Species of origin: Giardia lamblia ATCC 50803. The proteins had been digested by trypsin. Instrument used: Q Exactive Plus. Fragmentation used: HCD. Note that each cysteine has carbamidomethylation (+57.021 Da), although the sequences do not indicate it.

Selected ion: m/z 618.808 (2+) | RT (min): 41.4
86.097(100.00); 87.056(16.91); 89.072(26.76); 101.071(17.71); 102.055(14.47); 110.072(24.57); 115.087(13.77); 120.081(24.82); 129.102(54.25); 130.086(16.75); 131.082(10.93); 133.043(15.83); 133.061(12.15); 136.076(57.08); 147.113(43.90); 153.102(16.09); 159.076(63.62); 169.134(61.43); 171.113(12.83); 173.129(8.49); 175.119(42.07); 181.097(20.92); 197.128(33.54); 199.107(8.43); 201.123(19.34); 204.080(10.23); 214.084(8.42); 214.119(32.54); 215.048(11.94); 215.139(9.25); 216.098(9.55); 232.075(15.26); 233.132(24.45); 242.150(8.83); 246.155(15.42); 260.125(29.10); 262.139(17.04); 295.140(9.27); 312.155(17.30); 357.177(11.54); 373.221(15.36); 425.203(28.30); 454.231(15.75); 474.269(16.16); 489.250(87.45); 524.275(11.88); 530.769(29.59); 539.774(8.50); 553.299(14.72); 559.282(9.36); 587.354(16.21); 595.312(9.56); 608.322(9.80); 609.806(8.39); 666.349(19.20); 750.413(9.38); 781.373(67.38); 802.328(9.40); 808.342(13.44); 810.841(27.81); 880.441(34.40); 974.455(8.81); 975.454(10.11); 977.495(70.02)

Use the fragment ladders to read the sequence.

With a charge of 2+, the precursor at m/z 618.808 amounts to 1235.601 Da as a neutral molecule.

y series from the C-terminal end, starting value H2O + H+ (19.018):
y1 147.113: +128.095 = K
y2 262.139: +115.026 = D
y3 425.203: +163.064 = Y
y4 524.275: +99.072 = V
y5 595.312: +71.037 = A
y6 666.349: +71.037 = A
y7 781.373: +115.024 = D
y8 880.441: +99.068 = V
y9 977.495: +97.054 = P
Whole peptide (MH+) minus the last y ion: 259.11 = possibly C(+57.02) + V, or M + Q

b ladder, starting at 1.007 for a proton, read from the N-terminus:
b2 159.076: +158.069 = possibly A + S, or G + T
b3 260.125: +101.049 = T
b4 357.177: +97.052 = P

Together the steps give (158.069 Da)TPVDAAVYDK, with each open stretch written as its mass.

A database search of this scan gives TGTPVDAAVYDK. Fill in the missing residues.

158.069 = TG (calculated 158.069)
Calculated mass 1235.603 Da; observed 1235.601 Da.

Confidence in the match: high
Identified fragments: 129.10 -> y(1)-H2O, 130.09 -> y(1)-NH3, 131.08 -> a(2), 136.08 -> Y immonium, 147.11 -> y(1), 159.08 -> b(2), 169.13 -> internal PV-CO, 171.11 -> internal AV, 181.10 -> internal TP-H2O, 197.13 -> internal PV, 199.11 -> internal TP, 242.15 -> internal AAV, 260.13 -> b(3), 262.14 -> y(2), 312.16 -> internal PVD, 357.18 -> b(4), 425.20 -> y(3), 454.23 -> internal PVDAA, 489.25 -> y(9)++, 524.28 -> y(4), 530.77 -> y(10)-H2O++, 539.77 -> y(10)++, 553.30 -> internal PVDAAV, 559.28 -> y(11)-H2O++, 595.31 -> y(5), 609.81 -> prec-H2O++, 666.35 -> y(6), 781.37 -> y(7), 880.44 -> y(8), 977.50 -> y(9)